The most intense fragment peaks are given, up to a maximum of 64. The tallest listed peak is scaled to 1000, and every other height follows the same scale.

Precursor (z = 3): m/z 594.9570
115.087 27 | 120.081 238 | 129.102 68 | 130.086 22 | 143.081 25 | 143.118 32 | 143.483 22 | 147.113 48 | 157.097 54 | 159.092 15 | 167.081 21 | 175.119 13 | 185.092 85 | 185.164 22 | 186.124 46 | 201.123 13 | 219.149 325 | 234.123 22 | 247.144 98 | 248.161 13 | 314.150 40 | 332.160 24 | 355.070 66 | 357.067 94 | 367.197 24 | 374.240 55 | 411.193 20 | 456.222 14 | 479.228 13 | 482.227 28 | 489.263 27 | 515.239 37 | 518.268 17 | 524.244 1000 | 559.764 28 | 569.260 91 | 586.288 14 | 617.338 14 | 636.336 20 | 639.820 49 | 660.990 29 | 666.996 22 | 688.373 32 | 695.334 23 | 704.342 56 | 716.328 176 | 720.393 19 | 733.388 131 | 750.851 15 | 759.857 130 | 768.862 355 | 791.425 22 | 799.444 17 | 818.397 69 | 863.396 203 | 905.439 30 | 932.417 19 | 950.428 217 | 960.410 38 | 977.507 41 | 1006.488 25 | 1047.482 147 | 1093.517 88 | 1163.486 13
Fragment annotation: {"y1 +K": 147.113, "y4 +GGI": 374.240, "y5 +D": 489.263, "y6 +F": 636.336, "y7 +P": 733.388, "y7^2+": 367.197, "y8 +D[Carbamidomethyl]": 905.439, "y9 +T": 1006.488, "y10 +S": 1093.517, "y12^2+ +GK": 639.820, "y13^2+ +E": 704.342, "y14^2+ +E": 768.862, "y15^2+ +V": 818.397, "b2 +FV": 247.144, "y1-H2O": 129.102, "y1-NH3": 130.086, "y13-H2O^2+": 695.334, "y14-H2O^2+": 759.857, "a2": 219.149, "imm(F)": 120.081}
Peptide matches:
#1 FVEEGKSTD[Carbamidomethyl]PFDGGIK, 90%
Mass error: +1.1 ppm; Matched intensity: 39%; Bonds covered: 12 of 15; Source protein: Chromosome condensation protein dpy-27 (dpy-27, P48996); Residues: 1214-1229; Species: Caenorhabditis elegans; Observed mass: 1781.849 Da; Stretches of unproven order: G5-K6, G13-I15

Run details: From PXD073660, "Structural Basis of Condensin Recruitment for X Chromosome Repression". Origin (species): Caenorhabditis elegans. Experimental condition: treatment: BS3 cross-linking; dose: 0.5 mM BS3; extract: in-gel trypsin digest of cross-linked bands. Peptides were produced with trypsin as the protease. Mass spectrometer: Orbitrap Ascend.